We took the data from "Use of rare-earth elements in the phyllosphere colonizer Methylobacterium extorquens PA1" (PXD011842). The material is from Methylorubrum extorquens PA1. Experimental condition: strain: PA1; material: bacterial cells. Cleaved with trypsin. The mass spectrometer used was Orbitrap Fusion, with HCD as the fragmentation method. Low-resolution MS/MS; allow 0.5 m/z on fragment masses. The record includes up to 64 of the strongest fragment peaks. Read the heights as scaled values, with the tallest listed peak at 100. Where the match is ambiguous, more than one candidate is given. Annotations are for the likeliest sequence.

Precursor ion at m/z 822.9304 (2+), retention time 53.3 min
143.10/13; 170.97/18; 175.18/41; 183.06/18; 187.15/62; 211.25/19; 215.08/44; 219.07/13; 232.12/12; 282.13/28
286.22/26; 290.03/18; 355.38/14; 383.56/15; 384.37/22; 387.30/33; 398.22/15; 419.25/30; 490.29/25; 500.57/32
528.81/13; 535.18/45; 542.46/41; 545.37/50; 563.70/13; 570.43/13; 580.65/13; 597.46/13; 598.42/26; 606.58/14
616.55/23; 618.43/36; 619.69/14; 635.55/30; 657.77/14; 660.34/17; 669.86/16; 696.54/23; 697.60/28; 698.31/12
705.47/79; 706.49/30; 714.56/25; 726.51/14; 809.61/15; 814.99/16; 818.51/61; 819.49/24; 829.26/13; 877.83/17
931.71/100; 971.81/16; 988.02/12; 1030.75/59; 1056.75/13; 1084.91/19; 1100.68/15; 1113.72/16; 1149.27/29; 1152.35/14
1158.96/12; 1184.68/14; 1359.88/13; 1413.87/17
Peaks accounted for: 175.18 is y1, 187.15 is a2, 215.08 is b2, 286.22 is b3, 290.03 is y2, 355.38 is b4-18, 419.25 is y3, 490.29 is y4, 597.46 is b6-18, 598.42 is b6-17, 618.43 is y5, 696.54 is b7-18, 697.60 is b7-17, 705.47 is y6, 706.49 is y6 isotope, 714.56 is b7, 809.61 is b8-18, 818.51 is y7, 819.49 is y7 isotope, 931.71 is y8, 1030.75 is y9, 1359.88 is y12, 1413.87 is y13-17
Shortlist:
#1 TLASNQVLLSQAEDR - 99%
Molecular formula: C68H117N21O26
Share of listed intensity explained: 51%
Bonds covered: 11 of 14
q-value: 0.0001
Observed mass: 1643.846 Da
Order taken from the database: T1-L2, S4-Q6